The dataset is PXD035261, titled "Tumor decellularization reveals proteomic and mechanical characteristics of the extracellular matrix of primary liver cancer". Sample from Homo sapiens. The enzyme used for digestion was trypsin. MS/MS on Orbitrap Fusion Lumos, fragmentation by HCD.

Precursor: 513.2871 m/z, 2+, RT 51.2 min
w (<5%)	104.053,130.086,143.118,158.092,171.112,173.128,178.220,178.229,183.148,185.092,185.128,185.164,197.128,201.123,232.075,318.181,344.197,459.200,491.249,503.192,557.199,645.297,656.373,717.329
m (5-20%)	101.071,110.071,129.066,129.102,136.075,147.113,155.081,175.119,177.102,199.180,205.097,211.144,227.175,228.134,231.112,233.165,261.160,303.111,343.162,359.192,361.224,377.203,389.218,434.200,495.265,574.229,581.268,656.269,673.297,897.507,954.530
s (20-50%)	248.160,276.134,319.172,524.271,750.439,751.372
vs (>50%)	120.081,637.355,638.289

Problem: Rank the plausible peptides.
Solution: AGFLLFETK - 99%

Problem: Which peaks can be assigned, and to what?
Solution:
- y(1), 147.113
- y(2), 248.160
- y(3), 377.203
- y(4), 524.271
- y(5), 637.355
- y(6), 750.439
- y(7), 897.507
- y(8), 954.530
- b(2), 129.066
- b(3), 276.134
- b(4), 389.218
- y(1)-18, 129.102
- y(1)-17, 130.086
- y(3)-18, 359.192
- a(2), 101.071
- a(4), 361.224
- int(GF-28), 177.102
- int(LL-28), 199.180
- int(GF), 205.097
- int(LL), 227.175
- int(FL-28), 233.165
- int(FL), 261.160
- int(GFL), 318.181
- int(LFET), 491.249
- imm. F, 120.081